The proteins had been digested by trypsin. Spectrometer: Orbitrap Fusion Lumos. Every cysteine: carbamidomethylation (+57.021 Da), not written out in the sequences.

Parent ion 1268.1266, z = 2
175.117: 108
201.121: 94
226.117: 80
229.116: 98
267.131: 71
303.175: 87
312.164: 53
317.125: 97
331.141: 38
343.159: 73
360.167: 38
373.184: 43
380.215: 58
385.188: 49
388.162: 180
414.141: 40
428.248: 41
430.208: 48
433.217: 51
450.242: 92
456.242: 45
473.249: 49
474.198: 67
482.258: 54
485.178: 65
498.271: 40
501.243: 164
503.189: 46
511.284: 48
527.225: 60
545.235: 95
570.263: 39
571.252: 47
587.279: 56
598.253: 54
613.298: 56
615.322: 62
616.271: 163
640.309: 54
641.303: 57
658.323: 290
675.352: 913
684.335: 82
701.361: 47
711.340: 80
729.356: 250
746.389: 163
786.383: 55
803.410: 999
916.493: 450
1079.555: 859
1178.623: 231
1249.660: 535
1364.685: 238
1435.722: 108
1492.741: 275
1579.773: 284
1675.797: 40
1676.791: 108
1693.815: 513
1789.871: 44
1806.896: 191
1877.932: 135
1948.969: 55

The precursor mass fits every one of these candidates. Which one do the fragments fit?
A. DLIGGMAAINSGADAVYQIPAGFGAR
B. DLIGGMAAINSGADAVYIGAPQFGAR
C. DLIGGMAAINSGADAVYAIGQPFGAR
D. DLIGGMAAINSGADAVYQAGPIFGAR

B.

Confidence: 0.99
Fragment matches: [(175.117, "y1"), (201.121, "a2"), (226.117, "int. PQ"), (229.116, "b2"), (303.175, "y3"), (317.125, "int. GGMA"), (331.141, "int. GMAA"), (373.184, "int. PQF"), (428.248, "a5"), (430.208, "int. PQFG"), (433.217, "y4-NH3"), (450.242, "y4"), (456.242, "b5"), (501.243, "int. PQFGA"), (587.279, "b6"), (640.309, "b7-H2O"), (658.323, "b7"), (675.352, "y6"), (701.361, "a8"), (711.340, "b8-H2O"), (729.356, "b8"), (746.389, "y7"), (786.383, "y8-NH3"), (803.410, "y8"), (916.493, "y9"), (1079.555, "y10"), (1178.623, "y11"), (1249.660, "y12"), (1364.685, "y13"), (1435.722, "y14"), (1492.741, "y15"), (1579.773, "y16"), (1675.797, "y17-H2O"), (1676.791, "y17-NH3"), (1693.815, "y17"), (1789.871, "b19"), (1806.896, "y18"), (1877.932, "y19"), (1948.969, "y20")]